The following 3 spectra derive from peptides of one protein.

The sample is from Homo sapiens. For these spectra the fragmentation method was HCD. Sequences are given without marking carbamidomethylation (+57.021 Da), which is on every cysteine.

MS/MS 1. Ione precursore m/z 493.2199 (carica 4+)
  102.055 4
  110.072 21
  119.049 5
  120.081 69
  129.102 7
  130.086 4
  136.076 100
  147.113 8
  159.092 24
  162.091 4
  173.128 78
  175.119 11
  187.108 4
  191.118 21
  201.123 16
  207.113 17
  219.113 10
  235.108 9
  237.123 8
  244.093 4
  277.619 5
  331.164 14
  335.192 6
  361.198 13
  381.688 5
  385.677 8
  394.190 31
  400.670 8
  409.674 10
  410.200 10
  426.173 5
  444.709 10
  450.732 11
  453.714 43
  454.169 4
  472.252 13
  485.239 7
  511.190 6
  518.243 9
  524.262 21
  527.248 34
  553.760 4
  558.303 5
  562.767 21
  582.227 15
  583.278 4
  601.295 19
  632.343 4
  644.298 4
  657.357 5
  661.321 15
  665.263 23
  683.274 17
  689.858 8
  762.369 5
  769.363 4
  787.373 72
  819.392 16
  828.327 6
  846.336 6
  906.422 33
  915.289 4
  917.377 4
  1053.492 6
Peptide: SDNHGATYAFSGTHYWR
Match probability: 0.99
Fragment annotation: 175.12 -> y1, 361.20 -> y2, 524.26 -> y3, 661.32 -> y4, 331.16 -> y4++, 762.37 -> y5, 381.69 -> y5++, 819.39 -> y6, 410.20 -> y6++, 906.42 -> y7, 453.71 -> y7++, 1053.49 -> y8, 527.25 -> y8++, 562.77 -> y9++, 644.30 -> y10++, 454.17 -> b4, 511.19 -> b5, 582.23 -> b6, 683.27 -> b7, 846.34 -> b8, 917.38 -> b9, 444.71 -> y7-H2O++, 518.24 -> y8-H2O++, 553.76 -> y9-H2O++, 665.26 -> b7-H2O, 828.33 -> b8-H2O, 426.17 -> a4, 191.12 -> int AF-CO, 207.11 -> int YA-CO, 219.11 -> int AF, 235.11 -> int YA, 110.07 -> imm. H, 120.08 -> imm. F, 136.08 -> imm. Y, 159.09 -> imm. W

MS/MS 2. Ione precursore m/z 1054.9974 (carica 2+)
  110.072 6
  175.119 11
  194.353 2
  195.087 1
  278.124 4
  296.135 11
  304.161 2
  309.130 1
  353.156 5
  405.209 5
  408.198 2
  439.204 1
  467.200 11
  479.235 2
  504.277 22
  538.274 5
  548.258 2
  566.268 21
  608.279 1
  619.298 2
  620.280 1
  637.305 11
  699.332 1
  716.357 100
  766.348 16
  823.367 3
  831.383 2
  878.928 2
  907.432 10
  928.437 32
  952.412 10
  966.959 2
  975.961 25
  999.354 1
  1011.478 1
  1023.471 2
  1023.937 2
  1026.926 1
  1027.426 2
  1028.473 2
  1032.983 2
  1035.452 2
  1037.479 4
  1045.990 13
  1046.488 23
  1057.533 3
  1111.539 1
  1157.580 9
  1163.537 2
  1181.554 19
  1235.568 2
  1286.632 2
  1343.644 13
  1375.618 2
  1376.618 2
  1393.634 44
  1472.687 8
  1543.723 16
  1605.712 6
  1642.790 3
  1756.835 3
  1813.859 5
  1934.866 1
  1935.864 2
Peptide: SAHGNVAEGETKPDPDVTER
Match probability: 0.99
Fragment annotation: 175.12 -> y1, 304.16 -> y2, 405.21 -> y3, 504.28 -> y4, 619.30 -> y5, 716.36 -> y6, 831.38 -> y7, 928.44 -> y8, 1157.58 -> y10, 1286.63 -> y11, 1343.64 -> y12, 1472.69 -> y13, 1543.72 -> y14, 1642.79 -> y15, 1756.84 -> y16, 878.93 -> y16++, 1813.86 -> y17, 907.43 -> y17++, 975.96 -> y18++, 1011.48 -> y19++, 296.14 -> b3, 353.16 -> b4, 467.20 -> b5, 566.27 -> b6, 637.31 -> b7, 766.35 -> b8, 823.37 -> b9, 952.41 -> b10, 1181.55 -> b12, 1393.63 -> b14, 1605.71 -> b16, 1934.87 -> b19, 699.33 -> y6-NH3, 966.96 -> y18-H2O++, 278.12 -> b3-H2O, 548.26 -> b6-H2O, 620.28 -> b7-NH3, 1035.45 -> b11-H2O, 1163.54 -> b12-H2O, 1375.62 -> b14-H2O, 1376.62 -> b14-NH3, 439.20 -> a5, 538.27 -> a6, 1045.99 -> precursor-H2O++, 1046.49 -> precursor-NH3++, 195.09 -> int HG, 309.13 -> int HGN, 408.20 -> int HGNV, 110.07 -> imm. H, 1935.86 -> b19 iso1

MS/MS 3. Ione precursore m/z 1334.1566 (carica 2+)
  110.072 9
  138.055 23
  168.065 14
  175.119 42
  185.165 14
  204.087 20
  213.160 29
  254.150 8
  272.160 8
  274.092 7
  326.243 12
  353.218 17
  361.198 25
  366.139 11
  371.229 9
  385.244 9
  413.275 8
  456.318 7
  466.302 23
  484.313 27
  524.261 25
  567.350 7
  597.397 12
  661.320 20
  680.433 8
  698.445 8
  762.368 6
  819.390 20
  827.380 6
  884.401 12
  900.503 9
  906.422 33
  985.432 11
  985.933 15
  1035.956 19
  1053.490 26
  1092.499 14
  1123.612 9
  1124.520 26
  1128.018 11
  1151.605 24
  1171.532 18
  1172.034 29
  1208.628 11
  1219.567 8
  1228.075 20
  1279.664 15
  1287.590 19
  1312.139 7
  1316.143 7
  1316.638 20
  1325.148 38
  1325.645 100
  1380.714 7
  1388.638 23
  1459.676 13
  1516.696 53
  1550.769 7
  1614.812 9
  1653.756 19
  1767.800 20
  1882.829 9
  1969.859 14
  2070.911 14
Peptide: LVLSALTSDNHGATYAFSGTHYWR
Match probability: 0.99
Fragment annotation: 175.12 -> y1, 361.20 -> y2, 524.26 -> y3, 661.32 -> y4, 762.37 -> y5, 819.39 -> y6, 906.42 -> y7, 1053.49 -> y8, 1124.52 -> y9, 1287.59 -> y10, 1388.64 -> y11, 1459.68 -> y12, 1516.70 -> y13, 1653.76 -> y14, 827.38 -> y14++, 1767.80 -> y15, 884.40 -> y15++, 1882.83 -> y16, 1969.86 -> y17, 985.43 -> y17++, 2070.91 -> y18, 1035.96 -> y18++, 1092.50 -> y19++, 1128.02 -> y20++, 1171.53 -> y21++, 1228.08 -> y22++, 213.16 -> b2, 326.24 -> b3, 413.28 -> b4, 484.31 -> b5, 597.40 -> b6, 698.45 -> b7, 900.50 -> b9, 1151.61 -> b11, 1208.63 -> b12, 1279.66 -> b13, 1380.71 -> b14, 1614.81 -> b16, 1219.57 -> y22-NH3++, 466.30 -> b5-H2O, 680.43 -> b7-H2O, 185.17 -> a2, 456.32 -> a5, 1123.61 -> a11, 1325.15 -> precursor-H2O++, 1325.65 -> precursor-NH3++, 254.15 -> int LSA-H2O, 272.16 -> int LSA, 371.23 -> int VLSA, 385.24 -> int LSAL, 110.07 -> imm. H, 985.93 -> y17++ iso1, 1172.03 -> y21++ iso1

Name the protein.
Hemopexin (HPX, P02790).

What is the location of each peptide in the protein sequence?
SAHGNVAEGETKPDPDVTER (30-49), LVLSALTSDNHGATYAFSGTHYWR (261-284), SDNHGATYAFSGTHYWR (268-284).

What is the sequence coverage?
That is 44 of 462 residues, so 10%.